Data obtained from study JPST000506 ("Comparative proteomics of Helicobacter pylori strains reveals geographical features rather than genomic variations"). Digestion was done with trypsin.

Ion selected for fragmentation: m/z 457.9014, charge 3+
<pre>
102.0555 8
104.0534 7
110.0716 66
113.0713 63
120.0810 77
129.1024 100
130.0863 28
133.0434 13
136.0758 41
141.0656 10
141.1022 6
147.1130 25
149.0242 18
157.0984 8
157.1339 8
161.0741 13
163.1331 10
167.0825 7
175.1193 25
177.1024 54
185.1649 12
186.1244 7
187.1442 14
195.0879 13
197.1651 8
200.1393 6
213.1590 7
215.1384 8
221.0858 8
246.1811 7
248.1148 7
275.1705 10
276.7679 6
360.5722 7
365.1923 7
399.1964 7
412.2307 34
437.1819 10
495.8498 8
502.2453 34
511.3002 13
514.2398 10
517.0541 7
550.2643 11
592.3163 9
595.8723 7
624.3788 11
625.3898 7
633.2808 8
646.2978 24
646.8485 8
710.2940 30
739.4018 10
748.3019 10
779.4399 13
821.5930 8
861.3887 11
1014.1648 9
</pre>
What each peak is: y1+ +K (147.1130) | y3+ +GA (275.1705) | y4+ +H (412.2307) | y5+ +V (511.3002) | y6+ +L (624.3788) | y7+ +D (739.4018) | b2+ +KG (186.1244) | b6+ (502.2453) | b7+ +M (633.2808) | b8+ +D (748.3019) | b9+ +L (861.3887) | y1-H2O+ (129.1024) | y1-NH3+ (130.0863) | y2-H2O+ (200.1393) | internal-VHGA (365.1923) | immonium M (104.0534) | immonium H (110.0716)
Best match: KGMGGAMDLVHGAK (very strong, 99%)
PTMs: none
Calculated monoisotopic mass: 1370.6799 Da
Precursor mass error: +1.8 ppm
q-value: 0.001
Source protein: Succinyl-CoA:3-ketoacid coenzyme A transferase subunit B (scoB, P56007)
Location: 120-133
Cleavage: one end was not made by the enzyme
Order not shown by the fragments: K1-G2, M3-A6, G12-A13